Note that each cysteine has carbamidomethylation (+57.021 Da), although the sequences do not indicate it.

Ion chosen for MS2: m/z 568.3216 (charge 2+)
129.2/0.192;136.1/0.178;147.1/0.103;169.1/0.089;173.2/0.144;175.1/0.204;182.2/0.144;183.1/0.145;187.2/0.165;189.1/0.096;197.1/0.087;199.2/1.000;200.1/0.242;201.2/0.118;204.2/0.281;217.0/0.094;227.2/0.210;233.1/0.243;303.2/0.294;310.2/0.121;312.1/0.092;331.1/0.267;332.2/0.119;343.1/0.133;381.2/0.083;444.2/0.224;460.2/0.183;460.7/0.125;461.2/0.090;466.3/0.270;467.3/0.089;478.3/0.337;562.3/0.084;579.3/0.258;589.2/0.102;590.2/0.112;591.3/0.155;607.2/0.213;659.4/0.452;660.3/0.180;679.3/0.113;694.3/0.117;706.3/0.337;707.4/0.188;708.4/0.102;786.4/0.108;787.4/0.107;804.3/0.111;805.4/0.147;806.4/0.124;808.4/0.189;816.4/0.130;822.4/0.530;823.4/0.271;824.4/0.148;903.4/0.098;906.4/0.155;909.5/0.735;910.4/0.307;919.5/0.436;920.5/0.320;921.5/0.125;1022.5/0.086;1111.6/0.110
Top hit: LITNDLYVGK (0.99)
Chemical formula: C52H86N12O16 | Calculated mass: 1134.6285 Da | Precursor mass error: +0.2 ppm | Explained intensity: 37% | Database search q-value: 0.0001 | Taxon: Trichodesmium erythraeum | Observed mass: 1134.629 Da
Assigned peaks:
* 147.1 = y1
* 204.2 = y2
* 303.2 = y3
* 466.3 = y4
* 579.3 = y5
* 694.3 = y6
* 808.4 = y7
* 909.5 = y8
* 1022.5 = y9
* 227.2 = b2
* 129.2 = y1-H2O
* 562.3 = y5-NH3
* 310.2 = b3-H2O
* 816.4 = b7-NH3
* 199.2 = a2
* 805.4 = a7
* 136.1 = immonium Y
* 467.3 = y4 M+1
* 910.4 = y8 M+1

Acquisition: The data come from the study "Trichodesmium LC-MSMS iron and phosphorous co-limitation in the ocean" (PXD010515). The origin of the sample is Trichodesmium erythraeum IMS101. Trichodesmium erythraeum IMS101 was grown under replete, iron-limited, phosphorus-limited and Fe/P co-limited conditions. Cell lines had been selected under 380 or 750 ppm CO2 for about 7 years. The study compares label-free proteomes across nutrient and CO2 treatments with three biological replicates each. Conditions of this sample: strain: IMS101. The proteins were cleaved with trypsin. Instrument of acquisition: Orbitrap Fusion. Expect fragment mass errors of up to 0.5 m/z.